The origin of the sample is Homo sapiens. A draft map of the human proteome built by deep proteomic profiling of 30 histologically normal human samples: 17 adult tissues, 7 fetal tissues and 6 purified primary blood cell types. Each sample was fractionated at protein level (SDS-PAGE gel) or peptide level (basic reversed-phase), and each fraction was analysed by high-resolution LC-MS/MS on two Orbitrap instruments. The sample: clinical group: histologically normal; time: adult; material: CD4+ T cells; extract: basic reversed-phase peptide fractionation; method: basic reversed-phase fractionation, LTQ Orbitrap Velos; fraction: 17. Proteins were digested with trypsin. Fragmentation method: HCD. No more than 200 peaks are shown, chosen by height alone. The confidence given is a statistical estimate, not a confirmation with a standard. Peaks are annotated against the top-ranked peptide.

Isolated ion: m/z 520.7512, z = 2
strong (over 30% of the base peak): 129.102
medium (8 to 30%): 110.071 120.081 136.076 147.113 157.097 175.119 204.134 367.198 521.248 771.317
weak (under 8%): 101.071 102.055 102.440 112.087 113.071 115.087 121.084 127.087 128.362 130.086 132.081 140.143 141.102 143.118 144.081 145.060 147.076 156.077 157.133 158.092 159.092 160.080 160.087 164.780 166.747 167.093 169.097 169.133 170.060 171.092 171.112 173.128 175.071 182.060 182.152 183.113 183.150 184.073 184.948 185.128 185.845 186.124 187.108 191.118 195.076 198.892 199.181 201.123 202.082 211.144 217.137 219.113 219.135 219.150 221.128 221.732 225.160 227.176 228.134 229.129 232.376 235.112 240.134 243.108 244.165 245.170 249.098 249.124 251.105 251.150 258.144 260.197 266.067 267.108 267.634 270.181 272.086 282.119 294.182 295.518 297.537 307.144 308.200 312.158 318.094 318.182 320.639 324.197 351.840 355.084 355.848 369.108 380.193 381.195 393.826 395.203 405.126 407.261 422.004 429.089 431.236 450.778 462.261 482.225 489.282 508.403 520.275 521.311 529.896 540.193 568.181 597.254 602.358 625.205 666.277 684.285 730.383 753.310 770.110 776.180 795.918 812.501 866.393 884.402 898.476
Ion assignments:
a1: 129.102
y1-NH3: 130.086
imm Y: 136.076
internal SS-CO: 147.076
y1: 147.113
b1: 157.097
internal LS-CO: 173.128
internal SS: 175.071
internal LS-H2O: 183.113
y2-H2O: 186.124
y2-NH3: 187.108
internal LS: 201.123
y2: 204.134
b2: 270.181
internal SDD: 318.094
y3: 367.198
internal SSDD: 405.126
y4: 482.225
y5: 597.254
y6-H2O: 666.277
y6: 684.285
y7-H2O: 753.310
y7: 771.317
y8-H2O: 866.393
y8: 884.402
Possible identities:
  [+43.0058]-ILSSDDYGK: very strong, 99%
Formula: C44H69N11O18
Monoisotopic mass: 1039.4822 Da
Error: +5.4 ppm
Bonds covered: 8 of 8
Stretches of unproven order: none